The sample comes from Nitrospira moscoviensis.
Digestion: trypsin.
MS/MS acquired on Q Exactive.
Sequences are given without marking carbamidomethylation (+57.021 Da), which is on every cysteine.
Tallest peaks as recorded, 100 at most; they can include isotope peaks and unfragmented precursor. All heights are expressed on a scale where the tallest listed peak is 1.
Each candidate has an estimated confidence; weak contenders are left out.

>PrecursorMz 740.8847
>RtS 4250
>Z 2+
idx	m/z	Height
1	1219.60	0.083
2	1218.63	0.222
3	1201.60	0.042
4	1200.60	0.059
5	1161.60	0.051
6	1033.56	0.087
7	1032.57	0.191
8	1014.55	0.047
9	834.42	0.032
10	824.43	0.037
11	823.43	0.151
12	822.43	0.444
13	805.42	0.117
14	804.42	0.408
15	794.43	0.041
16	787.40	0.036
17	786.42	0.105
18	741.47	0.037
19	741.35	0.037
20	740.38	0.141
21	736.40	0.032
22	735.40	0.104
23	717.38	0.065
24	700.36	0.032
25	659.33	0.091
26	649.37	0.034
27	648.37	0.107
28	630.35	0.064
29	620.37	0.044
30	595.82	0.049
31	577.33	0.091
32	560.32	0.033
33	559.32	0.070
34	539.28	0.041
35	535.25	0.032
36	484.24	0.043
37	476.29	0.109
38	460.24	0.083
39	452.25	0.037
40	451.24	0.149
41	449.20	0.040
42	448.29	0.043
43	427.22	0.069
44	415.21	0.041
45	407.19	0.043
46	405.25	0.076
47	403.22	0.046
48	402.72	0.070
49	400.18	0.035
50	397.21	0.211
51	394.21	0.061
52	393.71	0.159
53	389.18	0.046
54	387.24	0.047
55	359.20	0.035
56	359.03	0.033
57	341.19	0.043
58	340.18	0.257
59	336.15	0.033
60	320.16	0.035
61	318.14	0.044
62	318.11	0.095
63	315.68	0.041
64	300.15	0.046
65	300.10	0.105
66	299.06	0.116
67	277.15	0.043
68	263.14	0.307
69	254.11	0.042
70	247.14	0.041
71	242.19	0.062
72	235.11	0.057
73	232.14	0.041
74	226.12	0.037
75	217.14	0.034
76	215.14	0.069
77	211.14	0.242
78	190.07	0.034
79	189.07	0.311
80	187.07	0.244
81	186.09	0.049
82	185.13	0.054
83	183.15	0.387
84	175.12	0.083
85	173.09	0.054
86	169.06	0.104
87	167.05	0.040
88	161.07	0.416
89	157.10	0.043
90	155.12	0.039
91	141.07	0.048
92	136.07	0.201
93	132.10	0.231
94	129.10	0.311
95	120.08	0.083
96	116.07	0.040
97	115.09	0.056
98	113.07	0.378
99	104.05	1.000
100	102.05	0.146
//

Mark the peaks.
132.10 [y1 +L], 263.14 [y2 +M], 320.16 [y3 +G], 449.20 [y4 +E], 659.33 [y6 +PI], 242.19 [b2 +KL], 405.25 [b3 +Y], 476.29 [b4 +A], 577.33 [b5 +T], 648.37 [b6 +A], 735.40 [b7 +S], 822.43 [b8 +S], 460.24 [b9++ +P], 1032.57 [b10 +I], 1161.60 [b11 +E], 1218.63 [b12 +G], 387.24 [b3-H2O], 559.32 [b5-H2O], 630.35 [b6-H2O], 717.38 [b7-H2O], 359.20 [b7-H2O++], 804.42 [b8-H2O], 402.72 [b8-H2O++], 451.24 [b9-H2O++], 1014.55 [b10-H2O], 1200.60 [b12-H2O], 448.29 [a4], 620.37 [a6], 794.43 [a8], 161.07 [internal GM-CO], 169.06 [internal EG-H2O], 173.09 [internal AT], 183.15 [internal PI-CO], 187.07 [internal EG], 189.07 [internal GM], 211.14 [internal PI], 235.11 [internal YA], 277.15 [internal LY], 300.10 [internal EGM-H2O], 300.15 [internal IEG], 318.11 [internal EGM], 318.14 [internal YAT-H2O], 336.15 [internal YAT], 340.18 [internal PIE], 397.21 [internal PIEG], 407.19 [internal YATA], 427.22 [internal SPIE], 102.05 [immonium E], 104.05 [immonium M], 136.07 [immonium Y], 190.07 [internal GM 13C], 341.19 [internal PIE 13C], 403.22 [b8-H2O++ 13C], 560.32 [b5-H2O 13C], 649.37 [b6 13C], 736.40 [b7 13C], 805.42 [b8-H2O 13C], 823.43 [b8 13C], 824.43 [b8 13C2], 1201.60 [b12-H2O 13C]

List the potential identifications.
- KLYATASSPIEGML 0.99

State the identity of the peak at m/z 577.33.
m/z 577.33 is b5: the first 5 residues (KLYAT), charge 1+.

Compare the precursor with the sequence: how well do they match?
Calculated m/z 740.8894 implies an error of -6.4 ppm.

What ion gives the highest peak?
The peak at m/z 104.05 is the ion immonium M, which here means the immonium ion of methionine.

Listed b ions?
b2, b3, b4, b5, b6, b7, b8, b9, b10, b11 and b12.